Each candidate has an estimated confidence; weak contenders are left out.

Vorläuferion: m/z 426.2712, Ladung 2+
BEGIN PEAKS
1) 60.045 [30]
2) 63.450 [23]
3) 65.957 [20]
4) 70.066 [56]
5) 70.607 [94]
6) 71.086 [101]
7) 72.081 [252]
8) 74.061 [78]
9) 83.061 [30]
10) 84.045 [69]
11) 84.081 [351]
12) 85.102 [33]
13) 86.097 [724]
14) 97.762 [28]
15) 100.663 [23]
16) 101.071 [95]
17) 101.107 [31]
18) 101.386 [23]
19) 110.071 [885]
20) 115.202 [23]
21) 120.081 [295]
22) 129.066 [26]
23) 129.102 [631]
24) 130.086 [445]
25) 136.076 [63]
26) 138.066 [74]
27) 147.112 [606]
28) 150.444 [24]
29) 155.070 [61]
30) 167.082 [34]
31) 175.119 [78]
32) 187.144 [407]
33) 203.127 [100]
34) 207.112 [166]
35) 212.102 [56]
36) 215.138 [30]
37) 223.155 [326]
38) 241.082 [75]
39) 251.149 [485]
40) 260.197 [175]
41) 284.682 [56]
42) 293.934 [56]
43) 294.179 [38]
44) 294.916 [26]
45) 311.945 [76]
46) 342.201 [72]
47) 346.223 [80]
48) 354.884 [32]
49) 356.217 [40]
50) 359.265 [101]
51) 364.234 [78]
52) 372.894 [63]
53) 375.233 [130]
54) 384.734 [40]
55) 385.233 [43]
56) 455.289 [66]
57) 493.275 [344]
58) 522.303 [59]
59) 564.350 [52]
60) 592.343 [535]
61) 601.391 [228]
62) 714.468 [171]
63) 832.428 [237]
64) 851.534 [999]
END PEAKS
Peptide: HLIEVLK
Confidence in the match: 55%
Runners-up: HLLEVLK - 40%
The I/L forms fit the peaks equally well.
Neutral mass: 850.528 Da
Peaks accounted for (top candidate):
imm V	72.081
imm E-H2O	84.045
imm K-NH3	84.081
imm L/I	86.097
imm K	101.107
imm H	110.071
y1-H2O+	129.102
y1-NH3+	130.086
y1+	147.112
a2+	223.155
b2+	251.149
y2+	260.197
int. IEV	342.201
b3-H2O+	346.223
int. LIE	356.217
y3+	359.265
b3+	364.234
b4+	493.275
a5+	564.350
b5+	592.343
y5+	601.391
y6+	714.468
prec+	851.534

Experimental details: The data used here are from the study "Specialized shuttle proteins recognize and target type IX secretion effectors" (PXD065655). Organism: Flavobacterium johnsoniae. Sample details: strain: CJ1827 (streptomycin-resistant derivative of ATCC 17061); material: cell lysate; medium: Casitone Yeast Extract (CYE); extract: anti-GFP co-immunoprecipitation after DSSO cross-linking. Digestion: trypsin. Mass spectrometer used: Q Exactive Plus. Fragment m/z values are singly charged equivalents where a charge could be assigned, and as recorded otherwise.